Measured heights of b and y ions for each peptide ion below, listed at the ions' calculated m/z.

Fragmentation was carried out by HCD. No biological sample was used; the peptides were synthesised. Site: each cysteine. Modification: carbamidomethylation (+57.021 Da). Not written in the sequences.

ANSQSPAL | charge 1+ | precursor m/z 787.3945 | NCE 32
300.192 : 100.0 (y_3)
387.224 : 39.0 (y_4)
488.210 : 25.0 (b_5)
186.087 : 20.0 (b_2)
273.119 : 14.0 (b_3)
203.139 : 9.0 (y_2)
401.178 : 7.0 (b_4)
656.300 : 4.0 (b_7)

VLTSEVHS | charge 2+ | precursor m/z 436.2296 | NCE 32
659.299 : 100.0 (y_6)
243.109 : 99.0 (y_2)
213.160 : 38.0 (b_2)
558.252 : 29.0 (y_5)
342.177 : 27.0 (y_3)
772.384 : 23.0 (y_7)
471.220 : 12.0 (y_4)
766.409 : 6.0 (b_7)
314.207 : 4.0 (b_3)
530.282 : 3.0 (b_5)
383.708 : 2.0 (b_7++)

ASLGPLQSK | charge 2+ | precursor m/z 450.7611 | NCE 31
629.362 : 100.0 (y_6)
572.340 : 39.0 (y_5)
286.674 : 27.0 (y_5++)
742.446 : 24.0 (y_7)
159.076 : 16.0 (b_2)
362.203 : 14.0 (y_3)
234.145 : 8.0 (y_2)
475.287 : 7.0 (y_4)
147.113 : 6.0 (y_1)
829.478 : 6.0 (y_8)
315.184 : 5.0 (y_6++)
371.727 : 4.0 (y_7++)
329.182 : 2.0 (b_4)
426.235 : 2.0 (b_5)

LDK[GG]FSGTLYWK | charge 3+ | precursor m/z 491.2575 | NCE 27
496.255 : 100.0 (y_3)
609.340 : 66.0 (y_4)
767.409 : 48.0 (y_6)
333.192 : 47.0 (y_2)
854.441 : 36.0 (y_7)
229.118 : 24.0 (b_2)
710.387 : 24.0 (y_5)
147.113 : 19.0 (y_1)
471.256 : 19.0 (b_3)
622.327 : 17.0 (y_9++)
618.325 : 16.0 (b_4)
679.841 : 16.0 (y_10++)
863.426 : 16.0 (b_7)
1001.509 : 14.0 (y_8)
762.378 : 13.0 (b_6)
305.173 : 11.0 (y_4++)
705.357 : 10.0 (b_5)
353.182 : 7.0 (b_5++)
355.697 : 7.0 (y_5++)
236.132 : 5.0 (b_3++)
432.217 : 4.0 (b_7++)
976.510 : 3.0 (b_8)
248.631 : 2.0 (y_3++)
381.693 : 2.0 (b_6++)
384.208 : 2.0 (y_6++)
427.724 : 2.0 (y_7++)
309.666 : 1.0 (b_4++)
501.258 : 1.0 (y_8++)
1139.573 : 1.0 (b_9)

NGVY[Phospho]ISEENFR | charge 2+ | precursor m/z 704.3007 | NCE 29
1137.461 : 100.0 (y_8)
781.348 : 84.0 (y_6)
894.432 : 50.0 (y_7)
271.140 : 34.0 (b_3)
172.072 : 29.0 (b_2)
514.170 : 20.0 (b_4)
694.315 : 17.0 (y_5)
618.768 : 14.0 (y_9++)
565.273 : 13.0 (y_4)
175.119 : 8.0 (y_1)
436.230 : 8.0 (y_3)
136.074 : 6.0 (Y immonium)
647.279 : 6.0 (y_10++)
322.187 : 5.0 (y_2)
1236.530 : 5.0 (y_9)
627.254 : 3.0 (b_5)
569.234 : 1.0 (y_8++)

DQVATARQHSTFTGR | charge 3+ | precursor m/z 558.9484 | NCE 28
666.842 : 100.0 (y_12++)
716.376 : 87.0 (y_13++)
244.093 : 50.0 (b_2)
631.323 : 33.0 (y_11++)
343.161 : 11.0 (b_3)
581.304 : 11.0 (y_5)
580.800 : 9.0 (y_10++)
668.336 : 9.0 (y_6)
504.254 : 4.0 (b_9++)
545.281 : 3.0 (y_9++)
547.771 : 3.0 (b_10++)
480.257 : 2.0 (y_4)

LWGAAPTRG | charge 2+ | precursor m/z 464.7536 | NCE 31
629.337 : 100.0 (y_7)
430.241 : 14.0 (y_4)
501.278 : 10.0 (y_5)
572.315 : 10.0 (y_6)
815.416 : 9.0 (y_8)
300.171 : 7.0 (b_2)
357.192 : 4.0 (b_3)

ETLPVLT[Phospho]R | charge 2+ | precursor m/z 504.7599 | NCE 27
665.338 : 100.0 (y_5)
333.173 : 59.0 (y_5++)
231.098 : 17.0 (b_2)
389.715 : 9.0 (y_6++)
778.422 : 9.0 (y_6)
469.217 : 6.0 (y_3)
175.119 : 5.0 (y_1)
568.285 : 5.0 (y_4)
344.182 : 2.0 (b_3)
356.133 : 2.0 (y_2)

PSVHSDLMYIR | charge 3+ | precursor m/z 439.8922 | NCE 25
451.266 : 100.0 (y_3)
312.143 : 77.9 (b_6++)
582.307 : 66.2 (y_4)
610.808 : 47.1 (y_10++)
695.391 : 38.2 (y_5)
736.362 : 35.3 (b_7)
623.278 : 32.3 (b_6)
288.203 : 25.0 (y_2)
368.685 : 25.0 (b_7++)
517.758 : 25.0 (y_8++)
897.450 : 20.6 (y_7)
810.418 : 16.2 (y_6)
175.119 : 14.7 (y_1)
421.219 : 13.2 (b_4)
567.292 : 13.2 (y_9++)
254.629 : 10.3 (b_5++)
211.113 : 8.8 (b_4++)
185.092 : 4.4 (b_2)
867.403 : 2.9 (b_8)

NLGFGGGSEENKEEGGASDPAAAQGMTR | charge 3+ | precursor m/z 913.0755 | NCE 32
902.451 : 100.0 (y_9)
228.134 : 51.4 (b_2)
285.156 : 25.7 (b_3)
451.729 : 20.0 (y_9++)
663.324 : 20.0 (y_6)
734.361 : 17.1 (y_7)
1104.510 : 17.1 (y_11)
1153.501 : 17.1 (y_24++)
1255.546 : 17.1 (y_26++)
1289.590 : 14.3 (y_14)
175.119 : 11.4 (y_1)
464.229 : 11.4 (y_4)
592.287 : 11.4 (y_5)
805.398 : 11.4 (y_8)
1124.990 : 8.6 (y_23++)
1024.453 : 5.7 (y_20++)
1096.480 : 5.7 (y_22++)
1227.035 : 5.7 (y_25++)
1232.569 : 5.7 (y_13)
1418.633 : 5.7 (y_15)
1547.675 : 5.7 (y_16)
1448.629 : 2.9 (b_14)

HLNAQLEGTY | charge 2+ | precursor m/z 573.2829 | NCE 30
564.289 : 100.0 (b_5)
182.081 : 73.0 (y_1)
677.373 : 55.0 (b_6)
806.416 : 50.0 (b_7)
863.437 : 23.0 (b_8)
283.129 : 21.0 (y_2)
251.150 : 16.0 (b_2)
339.190 : 16.0 (b_6++)
964.485 : 15.0 (b_9)
436.230 : 14.0 (b_4)
340.150 : 12.0 (y_3)
403.711 : 12.0 (b_7++)
482.746 : 8.0 (b_9++)

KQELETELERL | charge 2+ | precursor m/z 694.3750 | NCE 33
1131.589 : 100.0 (y_9)
889.463 : 67.5 (y_7)
760.420 : 62.5 (y_6)
1002.547 : 60.0 (y_8)
257.161 : 47.5 (b_2)
288.203 : 42.5 (y_2)
530.330 : 35.0 (y_4)
1259.648 : 32.5 (y_10)
386.203 : 30.0 (b_3)
417.246 : 20.0 (y_3)
659.372 : 20.0 (y_5)
499.287 : 10.0 (b_4)
628.828 : 10.0 (b_10++)
628.330 : 7.5 (b_5)
858.420 : 5.0 (b_7)
132.102 : 2.5 (y_1)
630.328 : 2.5 (y_10++)